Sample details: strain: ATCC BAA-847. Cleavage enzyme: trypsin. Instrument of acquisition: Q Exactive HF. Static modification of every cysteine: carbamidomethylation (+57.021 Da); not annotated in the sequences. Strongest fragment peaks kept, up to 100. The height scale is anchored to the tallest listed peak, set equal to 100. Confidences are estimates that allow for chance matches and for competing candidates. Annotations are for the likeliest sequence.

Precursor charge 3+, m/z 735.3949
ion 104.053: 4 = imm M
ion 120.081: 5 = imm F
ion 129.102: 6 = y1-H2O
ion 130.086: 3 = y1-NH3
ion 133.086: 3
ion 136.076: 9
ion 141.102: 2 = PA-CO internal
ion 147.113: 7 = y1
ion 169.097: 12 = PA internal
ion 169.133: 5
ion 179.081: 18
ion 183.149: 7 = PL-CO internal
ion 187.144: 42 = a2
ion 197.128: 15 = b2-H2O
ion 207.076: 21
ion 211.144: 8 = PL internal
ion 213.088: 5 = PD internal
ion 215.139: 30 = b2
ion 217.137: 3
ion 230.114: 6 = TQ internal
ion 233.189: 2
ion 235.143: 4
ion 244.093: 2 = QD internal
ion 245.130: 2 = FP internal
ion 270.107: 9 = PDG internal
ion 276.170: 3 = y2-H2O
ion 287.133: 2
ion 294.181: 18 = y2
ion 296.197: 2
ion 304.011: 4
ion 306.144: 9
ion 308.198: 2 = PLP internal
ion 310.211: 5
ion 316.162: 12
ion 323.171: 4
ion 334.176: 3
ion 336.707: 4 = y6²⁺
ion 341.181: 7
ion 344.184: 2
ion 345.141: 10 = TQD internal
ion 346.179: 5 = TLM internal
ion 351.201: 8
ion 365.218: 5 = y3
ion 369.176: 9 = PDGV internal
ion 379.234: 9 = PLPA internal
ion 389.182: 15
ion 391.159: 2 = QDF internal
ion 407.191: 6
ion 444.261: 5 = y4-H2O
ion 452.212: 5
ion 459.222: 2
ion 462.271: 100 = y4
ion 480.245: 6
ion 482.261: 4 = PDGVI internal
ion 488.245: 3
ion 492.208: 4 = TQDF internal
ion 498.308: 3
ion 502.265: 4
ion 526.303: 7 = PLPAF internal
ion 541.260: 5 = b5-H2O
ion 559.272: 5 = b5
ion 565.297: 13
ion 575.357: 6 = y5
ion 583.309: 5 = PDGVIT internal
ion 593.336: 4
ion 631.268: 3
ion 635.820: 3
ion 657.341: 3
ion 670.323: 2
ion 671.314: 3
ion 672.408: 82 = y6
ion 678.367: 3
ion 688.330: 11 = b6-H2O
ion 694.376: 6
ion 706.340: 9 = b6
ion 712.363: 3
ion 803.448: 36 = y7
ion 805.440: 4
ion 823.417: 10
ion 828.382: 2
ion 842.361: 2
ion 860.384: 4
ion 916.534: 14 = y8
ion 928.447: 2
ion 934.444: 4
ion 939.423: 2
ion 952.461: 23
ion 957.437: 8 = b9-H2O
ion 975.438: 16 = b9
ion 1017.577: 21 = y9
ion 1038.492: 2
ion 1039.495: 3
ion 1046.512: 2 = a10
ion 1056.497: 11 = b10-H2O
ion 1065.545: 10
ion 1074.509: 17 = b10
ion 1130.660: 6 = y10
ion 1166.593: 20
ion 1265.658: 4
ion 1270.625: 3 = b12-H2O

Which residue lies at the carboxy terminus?
K = lysine.

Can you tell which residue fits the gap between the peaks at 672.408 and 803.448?
That is a gap of 131.040, so it matches methionine (M) (residue mass 131.040).

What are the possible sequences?
TLTQDFPDGVITLMPLPAFK
Posterior probability: 99%

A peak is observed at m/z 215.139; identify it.
The signal at m/z 215.139 corresponds to b2, namely the first 2 residues (TL), charge 1+.

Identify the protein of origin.
Fumarate reductase iron-sulfur subunit (frdB, A0AAI8MPD6), residues 85 to 104.